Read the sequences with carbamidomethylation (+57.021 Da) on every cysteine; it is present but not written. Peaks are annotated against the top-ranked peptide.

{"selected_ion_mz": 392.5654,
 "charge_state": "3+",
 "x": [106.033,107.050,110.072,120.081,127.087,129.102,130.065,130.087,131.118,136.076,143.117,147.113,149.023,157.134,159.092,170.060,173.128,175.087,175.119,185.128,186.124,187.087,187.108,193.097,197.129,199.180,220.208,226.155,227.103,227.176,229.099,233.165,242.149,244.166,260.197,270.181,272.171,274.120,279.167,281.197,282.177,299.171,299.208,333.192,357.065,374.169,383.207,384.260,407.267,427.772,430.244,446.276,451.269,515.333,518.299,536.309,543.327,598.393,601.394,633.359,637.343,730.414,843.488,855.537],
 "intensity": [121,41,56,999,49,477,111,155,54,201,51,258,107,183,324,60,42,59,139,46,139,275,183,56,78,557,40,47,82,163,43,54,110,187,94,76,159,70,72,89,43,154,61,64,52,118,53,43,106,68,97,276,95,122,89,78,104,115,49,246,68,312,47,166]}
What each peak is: 120.081 imm(F), 129.102 y1-H2O, 130.087 y1-NH3, 147.113 y1, 187.087 b2-H2O, 260.197 y2, 272.171 b5²⁺, 299.208 int(GKL), 333.192 b3, 374.169 int(PEF), 407.267 y3, 446.276 b4, 515.333 a5, 518.299 y4-H2O, 536.309 y4, 543.327 b5, 633.359 y5, 730.414 y6, 843.488 y7
Leading candidate: FGKLPPEFLK - 0.99
Modifications: none
Elemental formula: C59H90N12O13
Precursor mass error: -0.6 ppm
Backbone bonds with an ion: 7 of 9
Residues the ladder does not order: F1-K3

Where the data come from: The protease here was trypsin. Multiply charged fragments may be listed at their singly charged m/z, since the data were charge-deconvoluted.